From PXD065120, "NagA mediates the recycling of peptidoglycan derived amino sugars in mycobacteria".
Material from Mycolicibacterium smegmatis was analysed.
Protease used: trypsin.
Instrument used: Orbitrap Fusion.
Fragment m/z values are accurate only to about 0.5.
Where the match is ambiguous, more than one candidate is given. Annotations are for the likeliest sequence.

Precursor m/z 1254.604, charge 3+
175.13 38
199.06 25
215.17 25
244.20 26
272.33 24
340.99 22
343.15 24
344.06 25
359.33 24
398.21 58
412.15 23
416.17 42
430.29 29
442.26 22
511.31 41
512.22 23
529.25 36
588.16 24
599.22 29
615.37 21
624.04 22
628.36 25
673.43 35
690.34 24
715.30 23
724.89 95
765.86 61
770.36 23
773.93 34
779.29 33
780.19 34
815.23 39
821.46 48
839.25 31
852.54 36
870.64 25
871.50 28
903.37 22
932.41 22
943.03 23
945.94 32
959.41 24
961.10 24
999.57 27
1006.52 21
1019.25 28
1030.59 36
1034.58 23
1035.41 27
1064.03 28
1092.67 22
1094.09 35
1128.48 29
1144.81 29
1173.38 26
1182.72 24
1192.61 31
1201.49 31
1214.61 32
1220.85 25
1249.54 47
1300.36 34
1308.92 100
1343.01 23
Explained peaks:
mz,ion
821.46,y6
1249.54,y11
416.17,b4
529.25,b5
779.29,b14 2+
1192.61,y10
1201.49,b10
430.29,y3-NH3
690.34,y5
903.37,y7-NH3
Possible peptides:
1) AENTIKWDKDADGIVTLTLDDPTGSANVMNEHYK (fairly high)
Modified residues: none
Formula: C162H253N43O58S
Calculated mass: 3760.7890 Da
Matched intensity: 17%
Backbone bonds with an ion: 8 of 33
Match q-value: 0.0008
Source protein: 3-hydroxyacyl-CoA dehydrogenase (MSMEG_5720, A0R465)
Species: Mycolicibacterium smegmatis